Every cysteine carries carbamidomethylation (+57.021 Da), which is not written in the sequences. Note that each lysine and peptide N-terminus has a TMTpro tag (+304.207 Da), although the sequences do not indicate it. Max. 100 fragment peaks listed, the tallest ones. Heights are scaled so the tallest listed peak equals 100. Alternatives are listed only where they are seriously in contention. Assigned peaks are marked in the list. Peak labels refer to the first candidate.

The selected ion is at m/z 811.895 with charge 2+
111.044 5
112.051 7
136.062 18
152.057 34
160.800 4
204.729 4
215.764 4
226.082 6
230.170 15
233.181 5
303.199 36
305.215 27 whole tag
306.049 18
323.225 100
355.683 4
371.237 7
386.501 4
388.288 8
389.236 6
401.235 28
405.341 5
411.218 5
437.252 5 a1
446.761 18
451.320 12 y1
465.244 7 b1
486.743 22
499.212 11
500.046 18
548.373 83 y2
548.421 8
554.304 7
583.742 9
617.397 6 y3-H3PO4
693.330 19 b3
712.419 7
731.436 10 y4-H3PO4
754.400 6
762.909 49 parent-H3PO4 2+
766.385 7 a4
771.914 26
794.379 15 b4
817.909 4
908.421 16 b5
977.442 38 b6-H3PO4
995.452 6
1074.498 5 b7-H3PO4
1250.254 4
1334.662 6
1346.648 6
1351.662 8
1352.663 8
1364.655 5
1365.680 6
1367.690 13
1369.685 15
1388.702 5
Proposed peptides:
1) CNNTNS(+79.97)PK: firm, 99%
Modified residues: phosphorylation on S6 | Intensity explained: 36% | Cleavages seen: 6 of 7 | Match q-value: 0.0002 | Source protein: E3 ubiquitin-protein ligase Itchy homolog (ITCH, Q96J02) | Organism: Homo sapiens | Observed mass: 1621.775 Da | Residues whose order the peaks leave open: none

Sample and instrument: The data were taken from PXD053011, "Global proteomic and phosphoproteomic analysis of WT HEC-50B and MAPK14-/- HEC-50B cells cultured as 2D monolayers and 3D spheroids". The sample is from Homo sapiens. Recorded for this sample: strain: HEC-50B; material: cells; time: 12 days culture; extract: phosphopeptides (Fe-NTA enrichment); mixed conditions: wild type and MAPK14 knockout, 2D monolayer and 3D spheroid; fraction: 4. The digesting enzyme was trypsin. Acquisition details: instrument Orbitrap Exploris 480, fragmentation HCD.